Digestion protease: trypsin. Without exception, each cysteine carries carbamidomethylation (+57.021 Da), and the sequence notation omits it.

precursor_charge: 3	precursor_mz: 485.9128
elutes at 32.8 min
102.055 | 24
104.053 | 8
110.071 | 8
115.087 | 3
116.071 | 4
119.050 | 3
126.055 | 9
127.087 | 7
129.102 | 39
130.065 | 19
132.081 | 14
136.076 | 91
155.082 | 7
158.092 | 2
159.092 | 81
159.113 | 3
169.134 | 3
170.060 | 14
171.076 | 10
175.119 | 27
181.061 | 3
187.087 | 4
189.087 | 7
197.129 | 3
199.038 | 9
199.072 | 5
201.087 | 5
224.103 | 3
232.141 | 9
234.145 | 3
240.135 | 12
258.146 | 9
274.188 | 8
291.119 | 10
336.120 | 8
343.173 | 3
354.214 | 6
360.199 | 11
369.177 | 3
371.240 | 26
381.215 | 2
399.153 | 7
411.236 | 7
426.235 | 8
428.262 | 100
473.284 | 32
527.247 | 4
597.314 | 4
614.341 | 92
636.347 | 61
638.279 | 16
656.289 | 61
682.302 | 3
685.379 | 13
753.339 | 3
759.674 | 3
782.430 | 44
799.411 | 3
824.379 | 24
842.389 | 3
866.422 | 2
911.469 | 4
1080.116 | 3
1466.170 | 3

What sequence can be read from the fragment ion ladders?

The precursor has m/z 485.9128 and charge 3+, which gives a neutral mass of 1454.717 Da.

Reading from the C-terminal end, the y series starts at water plus a proton (19.018):
y1 175.119: +156.101 = R
y2 274.188: +99.069 = V
y3 371.240: +97.052 = P
y4 428.262: +57.022 = G
y5 614.341: +186.079 = W
y6 685.379: +71.038 = A
y7 782.430: +97.051 = P
y8 911.469: +129.039 = E
From the last y ion to the intact peptide (MH+): 544.25 = an unassigned stretch

Reading, N- to C-terminus: [544.25]EPAWGPVR (unresolved stretches are given as masses).

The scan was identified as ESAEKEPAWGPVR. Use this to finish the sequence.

544.25: ESAEK, 544.249 by calculation
Calculated mass 1454.715 Da; observed 1454.717 Da.

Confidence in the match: 0.99
Assigned peaks:
428.262 → y4+
614.341 → y5+
159.092 → immonium W
656.289 → b6-H2O+
782.430 → y7+
175.119 → y1+
371.240 → y3+
102.055 → a1+
824.379 → b8-H2O+
685.379 → y6+
240.135 → int. EK-H2O
258.146 → int. EK
274.188 → y2+
426.235 → int. KEPA
155.082 → int. GP
411.236 → y4-NH3+
399.153 → b4-H2O+
189.087 → a2+
127.087 → int. GP-CO
354.214 → y3-NH3+
199.072 → b2-H2O+
201.087 → int. AE
597.314 → y5-NH3+
527.247 → b5-H2O+
911.469 → y8+
842.389 → b8+
197.129 → int. PV
753.339 → b7-H2O+
169.134 → int. PV-CO
158.092 → y1-NH3+